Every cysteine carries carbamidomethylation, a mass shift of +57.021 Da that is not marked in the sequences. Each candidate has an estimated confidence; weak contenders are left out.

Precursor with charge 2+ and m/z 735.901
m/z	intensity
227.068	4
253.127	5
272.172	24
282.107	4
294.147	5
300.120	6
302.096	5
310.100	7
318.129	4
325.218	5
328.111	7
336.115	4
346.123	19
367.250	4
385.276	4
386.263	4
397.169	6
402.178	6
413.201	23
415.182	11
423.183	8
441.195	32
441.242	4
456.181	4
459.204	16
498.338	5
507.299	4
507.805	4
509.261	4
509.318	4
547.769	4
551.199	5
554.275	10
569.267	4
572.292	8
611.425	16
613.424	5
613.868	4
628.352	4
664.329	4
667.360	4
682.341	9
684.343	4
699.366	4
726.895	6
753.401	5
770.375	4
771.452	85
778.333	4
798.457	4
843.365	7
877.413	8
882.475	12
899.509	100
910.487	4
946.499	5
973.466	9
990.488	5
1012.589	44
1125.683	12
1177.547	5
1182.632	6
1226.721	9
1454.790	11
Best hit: EDTLLQCLLLPR
Confidence: confident
Alternative assignments: none in contention
Formula: C64H111N17O20S
Theoretical neutral mass: 1469.7912 Da
Bond coverage: 8 of 11
Protein: NLR family pyrin domain containing 8 (NLRP8, E1BL33)
Protein's organism: Bos taurus
Annotated peaks: 899.51 y7, 771.45 y6, 1012.59 y8, 441.20 b4-H2O, 272.17 y2, 346.12 b3, 459.20 b4, 611.43 y5, 882.48 y7-NH3, 1125.68 y9, 554.28 b5-H2O, 973.47 b8, 682.34 b6-H2O, 1226.72 y10, 572.29 b5, 328.11 b3-H2O, 843.37 b7-NH3, 402.18 int(LQC), 726.90 p-H2O^2, 498.34 y4, 613.87 y10^2, 318.13 a3, 227.07 b2-H2O

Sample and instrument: Sample origin: Bos taurus. Sample conditions: material: pool of 4 embryos; time: 8-12 cell stage. Cleaved with trypsin. The instrument was timsTOF.